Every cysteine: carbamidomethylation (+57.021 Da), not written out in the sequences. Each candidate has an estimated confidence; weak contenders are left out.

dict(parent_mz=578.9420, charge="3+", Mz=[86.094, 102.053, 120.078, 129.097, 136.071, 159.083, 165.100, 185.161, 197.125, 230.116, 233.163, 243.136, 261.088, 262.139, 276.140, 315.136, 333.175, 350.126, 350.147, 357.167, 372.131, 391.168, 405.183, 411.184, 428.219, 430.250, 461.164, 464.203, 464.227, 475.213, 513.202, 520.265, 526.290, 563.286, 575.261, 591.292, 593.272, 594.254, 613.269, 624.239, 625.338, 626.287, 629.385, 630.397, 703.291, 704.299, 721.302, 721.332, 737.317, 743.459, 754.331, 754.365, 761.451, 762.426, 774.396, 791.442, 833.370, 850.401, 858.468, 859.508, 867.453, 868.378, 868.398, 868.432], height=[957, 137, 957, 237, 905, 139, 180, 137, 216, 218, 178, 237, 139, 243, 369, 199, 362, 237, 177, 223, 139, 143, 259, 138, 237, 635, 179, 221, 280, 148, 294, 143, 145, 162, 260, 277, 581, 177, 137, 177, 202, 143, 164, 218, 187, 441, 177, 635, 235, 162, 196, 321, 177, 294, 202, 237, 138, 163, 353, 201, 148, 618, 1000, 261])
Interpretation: LQDAYYIFQEMADK (prob. 95%)
Elemental formula: C79H115N17O25S; Calculated mass: 1733.7971 Da; Share of listed intensity explained: 32%; Cleavages seen: 7 of 13; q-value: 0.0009; Source protein: Coatomer subunit epsilon (COPE, O14579); Species: Homo sapiens; Neutral mass: 1733.804 Da; Stretches of unproven order: L1-A4, E10-M11, D13-K14
Matched peaks:
- y2, 262.139
- y3, 333.175
- y5, 593.272
- y6, 721.332
- y7, 868.378
- b4, 428.219
- b6, 754.331
- y6-NH3, 704.299
- b4-NH3, 411.184
- b6-NH3, 737.317
- b7-NH3, 850.401
- imm(L/I), 86.094
- imm(F), 120.078

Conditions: Species: Homo sapiens. Sample details: strain: 414C2 induced pluripotent stem cell line; material: cells. Digestion protease: trypsin. Acquisition instrument: TripleTOF 5600.